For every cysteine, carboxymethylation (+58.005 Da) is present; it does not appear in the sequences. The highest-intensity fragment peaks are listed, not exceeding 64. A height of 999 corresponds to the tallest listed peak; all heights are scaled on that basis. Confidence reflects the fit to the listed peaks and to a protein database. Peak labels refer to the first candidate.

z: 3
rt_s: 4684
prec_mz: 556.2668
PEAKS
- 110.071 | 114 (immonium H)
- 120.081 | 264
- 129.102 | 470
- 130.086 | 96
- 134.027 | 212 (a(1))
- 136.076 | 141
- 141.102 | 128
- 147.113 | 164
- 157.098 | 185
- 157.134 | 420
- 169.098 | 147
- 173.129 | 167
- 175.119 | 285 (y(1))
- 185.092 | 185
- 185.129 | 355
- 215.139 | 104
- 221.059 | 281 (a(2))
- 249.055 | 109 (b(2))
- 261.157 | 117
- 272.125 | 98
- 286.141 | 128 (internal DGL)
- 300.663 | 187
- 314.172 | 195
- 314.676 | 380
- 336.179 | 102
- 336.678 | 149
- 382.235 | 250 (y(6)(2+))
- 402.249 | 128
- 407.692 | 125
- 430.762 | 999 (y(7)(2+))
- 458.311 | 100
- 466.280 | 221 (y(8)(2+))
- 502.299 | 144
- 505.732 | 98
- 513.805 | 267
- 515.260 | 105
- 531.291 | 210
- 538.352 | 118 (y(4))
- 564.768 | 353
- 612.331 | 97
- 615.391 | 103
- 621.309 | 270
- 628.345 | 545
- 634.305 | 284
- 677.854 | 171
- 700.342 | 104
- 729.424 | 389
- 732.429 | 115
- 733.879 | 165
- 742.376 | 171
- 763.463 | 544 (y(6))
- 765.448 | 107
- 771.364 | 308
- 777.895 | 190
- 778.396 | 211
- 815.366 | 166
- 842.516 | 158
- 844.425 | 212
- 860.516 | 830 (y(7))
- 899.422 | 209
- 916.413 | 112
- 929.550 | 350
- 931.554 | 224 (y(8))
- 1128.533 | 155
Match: CSDSDGLAPPQHLIR (confidence 90%)
Theoretical neutral mass: 1665.7781 Da
Intensity explained: 30%
Bond coverage: 6 of 14
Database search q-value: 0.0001
Protein's organism: Homo sapiens
Precursor neutral mass: 1665.779 Da
Order not shown by the fragments: C1-S2, D3-L7, P10-Q11, H12-I14

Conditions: This one is from Homo sapiens. Experimental condition: material: immortalized podocytes, streptavidin pulldown; treatment: BioID bait Cdc42; genotype: wild type. Digestion of the proteins employed trypsin. Instrument used: Orbitrap Fusion.